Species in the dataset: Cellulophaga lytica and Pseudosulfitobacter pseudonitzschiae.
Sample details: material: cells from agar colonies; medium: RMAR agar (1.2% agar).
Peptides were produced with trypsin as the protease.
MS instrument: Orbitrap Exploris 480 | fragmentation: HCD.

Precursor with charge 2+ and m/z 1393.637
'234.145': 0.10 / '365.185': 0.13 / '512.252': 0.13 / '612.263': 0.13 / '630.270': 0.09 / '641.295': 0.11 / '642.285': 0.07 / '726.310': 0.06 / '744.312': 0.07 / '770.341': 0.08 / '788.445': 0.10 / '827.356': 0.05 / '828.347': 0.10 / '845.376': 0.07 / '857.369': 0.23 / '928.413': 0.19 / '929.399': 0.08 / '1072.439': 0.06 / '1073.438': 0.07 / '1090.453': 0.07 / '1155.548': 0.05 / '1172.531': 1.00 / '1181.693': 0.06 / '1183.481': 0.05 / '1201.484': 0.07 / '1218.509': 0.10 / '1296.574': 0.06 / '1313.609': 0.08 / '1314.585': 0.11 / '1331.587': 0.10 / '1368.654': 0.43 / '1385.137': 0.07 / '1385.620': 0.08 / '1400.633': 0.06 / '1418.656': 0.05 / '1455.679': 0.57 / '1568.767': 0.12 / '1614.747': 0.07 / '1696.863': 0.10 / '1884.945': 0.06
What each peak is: 234.15 is y2 +SK, 365.19 is y3 +M, 512.25 is y4 +F, 641.30 is y5 +E, 770.34 is y6 +E, 857.37 is y7 +S, 928.41 is y8 +A, 1172.53 is y10 +PF, 1368.65 is y12 +PV, 1455.68 is y13 +S, 1568.77 is y14 +I, 630.27 is b7, 744.31 is b8 +N, 845.38 is b9 +T, 1090.45 is b12 +GGM, 1218.51 is b14 +GA, 1331.59 is b15 +I, 1614.75 is b18 +SPV, 1155.55 is y23-NH3^2+, 612.26 is b7-H2O, 726.31 is b8-H2O, 827.36 is b9-H2O, 828.35 is b9-NH3, 1072.44 is b12-H2O, 1073.44 is b12-NH3, 1201.48 is b14-NH3, 1314.59 is b15-NH3, 1400.63 is b16-H2O, 1385.14 is precursor-NH3^2+
Putative peptide: GEGDTGLNTGGMGAISPVPFASEEFMSK
Confidence in the match: 99%
Formula: C119H184N30O43S2; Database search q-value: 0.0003; Taxon: Cellulophaga lytica; Neutral mass: 2785.259 Da; Peptide ends: one end was not made by the enzyme; Residues whose order the peaks leave open: G1-L7, G10-M12, G13-A14, P17-V18, P19-F20, S27-K28